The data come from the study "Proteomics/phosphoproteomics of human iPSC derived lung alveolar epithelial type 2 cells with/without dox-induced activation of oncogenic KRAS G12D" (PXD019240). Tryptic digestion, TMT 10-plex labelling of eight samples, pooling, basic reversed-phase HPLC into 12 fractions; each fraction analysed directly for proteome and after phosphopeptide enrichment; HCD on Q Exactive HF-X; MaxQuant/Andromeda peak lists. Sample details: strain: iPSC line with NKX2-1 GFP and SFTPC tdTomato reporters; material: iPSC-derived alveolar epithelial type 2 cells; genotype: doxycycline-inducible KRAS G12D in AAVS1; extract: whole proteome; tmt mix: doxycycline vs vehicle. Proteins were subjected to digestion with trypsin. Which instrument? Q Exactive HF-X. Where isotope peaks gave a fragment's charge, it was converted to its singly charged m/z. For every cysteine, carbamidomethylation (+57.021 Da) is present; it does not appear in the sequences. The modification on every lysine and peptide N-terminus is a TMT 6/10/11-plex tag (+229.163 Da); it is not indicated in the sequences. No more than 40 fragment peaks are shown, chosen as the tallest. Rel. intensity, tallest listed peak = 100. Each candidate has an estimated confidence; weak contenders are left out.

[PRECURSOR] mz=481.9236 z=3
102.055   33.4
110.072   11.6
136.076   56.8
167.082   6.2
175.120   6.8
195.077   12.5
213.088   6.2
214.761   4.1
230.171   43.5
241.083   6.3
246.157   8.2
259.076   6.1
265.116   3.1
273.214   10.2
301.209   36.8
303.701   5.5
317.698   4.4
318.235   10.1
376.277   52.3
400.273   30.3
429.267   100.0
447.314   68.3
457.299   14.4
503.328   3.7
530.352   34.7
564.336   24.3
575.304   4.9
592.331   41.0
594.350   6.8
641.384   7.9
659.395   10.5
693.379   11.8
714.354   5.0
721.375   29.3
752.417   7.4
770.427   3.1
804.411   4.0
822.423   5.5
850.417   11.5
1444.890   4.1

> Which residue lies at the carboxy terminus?
Residue: lysine (K).

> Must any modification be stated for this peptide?
Affirmative: oxidation on M6.

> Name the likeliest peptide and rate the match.
AQYEEM[Oxidation]AK
Assignment confidence: 0.99

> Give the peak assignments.
429.267 [b2]; 447.314 [y2]; 136.076 [imm Y]; 376.277 [y1]; 230.171 [intact tag]; 592.331 [b3]; 301.209 [b1]; 530.352 [y3-CH4SO]; 102.055 [imm E]; 721.375 [b4]; 564.336 [a3]; 693.379 [a4]; 850.417 [b5]; 659.395 [y4-CH4SO]; 273.214 [a1]; 594.350 [y3]; 822.423 [a5]; 575.304 [b3-NH3]

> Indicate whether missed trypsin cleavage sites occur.
Zero.

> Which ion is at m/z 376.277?
The signal at m/z 376.277 is annotated y1: the last residue (K), charge 1+.

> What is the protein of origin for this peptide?
Keratin, type II cytoskeletal 7 (KRT7, P08729), residues 266 to 273.

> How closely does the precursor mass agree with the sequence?
We calculate m/z 481.9233, so the error is +0.6 ppm.